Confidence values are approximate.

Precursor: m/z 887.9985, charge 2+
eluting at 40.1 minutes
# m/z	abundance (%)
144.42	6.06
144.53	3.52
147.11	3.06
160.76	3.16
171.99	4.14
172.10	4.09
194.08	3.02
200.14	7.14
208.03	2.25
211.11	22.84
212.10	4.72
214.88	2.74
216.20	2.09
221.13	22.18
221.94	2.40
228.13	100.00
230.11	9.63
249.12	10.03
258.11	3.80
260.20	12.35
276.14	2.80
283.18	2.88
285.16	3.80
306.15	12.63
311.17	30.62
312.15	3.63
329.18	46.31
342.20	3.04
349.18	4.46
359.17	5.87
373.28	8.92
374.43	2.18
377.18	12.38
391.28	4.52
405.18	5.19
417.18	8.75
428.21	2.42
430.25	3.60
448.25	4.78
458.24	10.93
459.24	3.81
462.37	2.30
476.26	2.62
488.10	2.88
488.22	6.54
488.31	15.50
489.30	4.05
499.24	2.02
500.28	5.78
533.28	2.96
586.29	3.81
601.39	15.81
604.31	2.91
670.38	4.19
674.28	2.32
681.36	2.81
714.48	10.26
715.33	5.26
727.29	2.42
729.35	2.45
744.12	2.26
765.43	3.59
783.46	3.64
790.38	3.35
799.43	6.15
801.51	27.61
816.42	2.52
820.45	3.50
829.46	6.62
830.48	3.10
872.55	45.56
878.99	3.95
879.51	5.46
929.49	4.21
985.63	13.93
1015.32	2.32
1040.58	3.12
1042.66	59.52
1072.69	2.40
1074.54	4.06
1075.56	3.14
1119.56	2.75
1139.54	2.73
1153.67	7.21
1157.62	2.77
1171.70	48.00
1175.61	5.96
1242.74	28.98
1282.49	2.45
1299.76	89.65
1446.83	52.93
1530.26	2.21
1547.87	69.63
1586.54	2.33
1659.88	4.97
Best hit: VQTFGAEGLASLLDILK, 99%
Elemental formula: C81H135N19O25
Matched intensity: 80%
Bonds covered: 15 of 16
Protein: Protein diaphanous homolog 1 (DIAPH1, O60610)
Taxon: Homo sapiens
Observed mass: 1773.982 Da
Specificity: one end was not made by the enzyme
Peak assignments:
147.11	y1+
200.14	a2+
211.11	b2-NH3+
221.13	int(TF-CO)
228.13	b2+
230.11	int(QT)
249.12	int(TF)
258.11	int(GAE)
260.20	y2+
276.14	int(FGA)
306.15	int(TFG)
311.17	b3-H2O+
312.15	b3-NH3+
329.18	b3+
342.20	int(LLD)
359.17	int(QTF-H2O)
373.28	y3+
377.18	int(QTF)
405.18	int(FGAE)
458.24	b4-H2O+
488.31	y4+
601.39	y5+
604.31	b6+
714.48	y6+
765.43	y15-H2O++
790.38	b8+
801.51	y7+
829.46	y16-H2O++
872.55	y8+
878.99	precursor-H2O++
985.63	y9+
1042.66	y10+
1171.70	y11+
1242.74	y12+
1299.76	y13+
1446.83	y14+
1547.87	y15+

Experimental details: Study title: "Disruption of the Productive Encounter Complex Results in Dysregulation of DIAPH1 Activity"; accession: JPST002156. Derived from Homo sapiens. Conditions of this sample: material: recombinant DIAPH1 DID-DAD protein complex; treatment: cross-linker BS3 (bis(sulfosuccinimidyl)suberate); extract: SDS-PAGE band, in-gel trypsin digest. The protein sample was treated with trypsin for digestion. Peptides were fragmented with HCD and the spectra were recorded on LTQ Orbitrap Velos.